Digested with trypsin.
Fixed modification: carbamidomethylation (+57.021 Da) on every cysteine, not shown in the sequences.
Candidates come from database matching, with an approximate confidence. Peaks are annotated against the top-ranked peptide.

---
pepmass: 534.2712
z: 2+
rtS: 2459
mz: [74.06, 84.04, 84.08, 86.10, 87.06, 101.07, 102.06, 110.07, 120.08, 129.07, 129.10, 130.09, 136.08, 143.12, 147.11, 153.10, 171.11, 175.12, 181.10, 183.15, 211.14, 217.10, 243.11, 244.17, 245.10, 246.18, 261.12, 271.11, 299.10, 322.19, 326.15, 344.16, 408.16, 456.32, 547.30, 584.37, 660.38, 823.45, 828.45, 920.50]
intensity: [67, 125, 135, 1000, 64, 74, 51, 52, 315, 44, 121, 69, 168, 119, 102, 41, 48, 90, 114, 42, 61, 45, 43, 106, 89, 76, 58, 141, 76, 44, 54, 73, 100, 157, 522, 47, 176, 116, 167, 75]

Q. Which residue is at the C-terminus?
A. Arginine (R).

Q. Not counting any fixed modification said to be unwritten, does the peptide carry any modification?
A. Yes. Modification list: oxidation on M1.

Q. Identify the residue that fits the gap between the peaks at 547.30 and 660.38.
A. The residue mass of leucine or isoleucine (L/I) is 113.08, which matches the gap of 113.08.

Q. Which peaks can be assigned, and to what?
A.
* 175.12 = y1+ +R
* 322.19 = y2+ +F
* 547.30 = y4+ +PQ
* 660.38 = y5+ +L
* 823.45 = y6+ +Y
* 920.50 = y7+ +P
* 245.10 = b2+ +M[Oxidation]P
* 408.16 = b3+ +Y
* 181.10 = b2-CH4SO+
* 344.16 = b3-CH4SO+
* 217.10 = a2+
* 183.15 = internal-LP-CO
* 211.14 = internal-LP
* 261.12 = internal-PY
* 84.04 = imm Q-NH3
* 86.10 = imm L/I
* 101.07 = imm Q
* 120.08 = imm F
* 136.08 = imm Y

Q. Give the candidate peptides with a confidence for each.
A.
* M[Oxidation]PYLPQFR (99%)